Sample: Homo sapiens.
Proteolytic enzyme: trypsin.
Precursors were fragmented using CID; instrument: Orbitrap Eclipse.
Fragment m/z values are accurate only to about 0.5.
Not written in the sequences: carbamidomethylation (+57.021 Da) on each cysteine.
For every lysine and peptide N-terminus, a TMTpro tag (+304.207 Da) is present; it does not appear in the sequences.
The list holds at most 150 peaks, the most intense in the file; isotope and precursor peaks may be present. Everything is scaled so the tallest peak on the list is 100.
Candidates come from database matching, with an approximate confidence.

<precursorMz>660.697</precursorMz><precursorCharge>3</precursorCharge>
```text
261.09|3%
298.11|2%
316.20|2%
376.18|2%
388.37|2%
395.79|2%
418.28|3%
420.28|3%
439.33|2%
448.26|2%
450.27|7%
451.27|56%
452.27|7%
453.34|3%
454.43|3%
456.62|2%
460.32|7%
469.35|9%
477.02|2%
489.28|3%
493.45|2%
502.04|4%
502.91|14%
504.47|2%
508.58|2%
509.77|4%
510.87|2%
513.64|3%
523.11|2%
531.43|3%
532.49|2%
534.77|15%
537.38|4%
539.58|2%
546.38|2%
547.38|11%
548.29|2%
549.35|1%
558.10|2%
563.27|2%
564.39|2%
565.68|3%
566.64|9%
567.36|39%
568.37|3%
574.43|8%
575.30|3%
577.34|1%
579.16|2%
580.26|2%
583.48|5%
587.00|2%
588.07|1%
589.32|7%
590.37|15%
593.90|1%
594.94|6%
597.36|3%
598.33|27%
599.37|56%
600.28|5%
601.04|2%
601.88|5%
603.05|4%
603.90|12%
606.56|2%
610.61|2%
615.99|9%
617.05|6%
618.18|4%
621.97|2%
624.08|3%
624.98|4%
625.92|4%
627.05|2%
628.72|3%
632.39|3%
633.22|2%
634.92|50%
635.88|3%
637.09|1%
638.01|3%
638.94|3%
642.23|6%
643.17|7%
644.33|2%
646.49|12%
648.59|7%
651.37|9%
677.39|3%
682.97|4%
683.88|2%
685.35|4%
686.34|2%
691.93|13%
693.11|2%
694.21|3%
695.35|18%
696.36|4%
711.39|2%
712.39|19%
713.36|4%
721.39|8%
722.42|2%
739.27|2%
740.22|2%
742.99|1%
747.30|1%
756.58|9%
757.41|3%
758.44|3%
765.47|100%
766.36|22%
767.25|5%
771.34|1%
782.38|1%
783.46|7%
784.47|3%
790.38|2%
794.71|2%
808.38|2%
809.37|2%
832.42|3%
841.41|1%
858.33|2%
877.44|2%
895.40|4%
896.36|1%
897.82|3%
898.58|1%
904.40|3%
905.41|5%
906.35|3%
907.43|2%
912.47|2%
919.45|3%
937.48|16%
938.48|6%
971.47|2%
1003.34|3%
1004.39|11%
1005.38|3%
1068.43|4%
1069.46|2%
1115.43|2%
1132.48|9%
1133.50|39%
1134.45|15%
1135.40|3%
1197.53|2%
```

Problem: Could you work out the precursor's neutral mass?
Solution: From (m/z − 1.00728) × 3 we get 1979.069 Da.

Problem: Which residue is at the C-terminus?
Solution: Lysine, written K.

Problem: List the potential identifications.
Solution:
- LGVFSEMEANFK, probability 99%

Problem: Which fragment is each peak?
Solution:
765.47,b11^2+
451.27,y1
599.37,b8^2+
634.92,b9^2+
598.33,y2
712.39,y3
937.48,b6
534.77,b7^2+
590.37,b8-H2O^2+
691.93,b10^2+
756.58,b11-H2O^2+
469.35,b6^2+
574.43,b3
721.39,b4
452.27,y1 isotope
783.46,y4
938.48,b6 isotope
1068.43,b7
713.36,y3 isotope
418.28,b1
575.30,b3 isotope
784.47,y4 isotope
912.47,y5
1069.46,b7 isotope
808.38,b5
722.42,b4 isotope

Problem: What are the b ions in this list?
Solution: b1, b3, b4, b5, b6, b7, b8, b9, b10 and b11.

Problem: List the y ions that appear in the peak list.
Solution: y1, y2, y3, y4 and y5.

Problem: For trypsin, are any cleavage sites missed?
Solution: It has none.

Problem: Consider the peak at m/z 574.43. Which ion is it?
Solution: At m/z 574.43: b3, corresponding to the first 3 residues (LGV), charge 1+.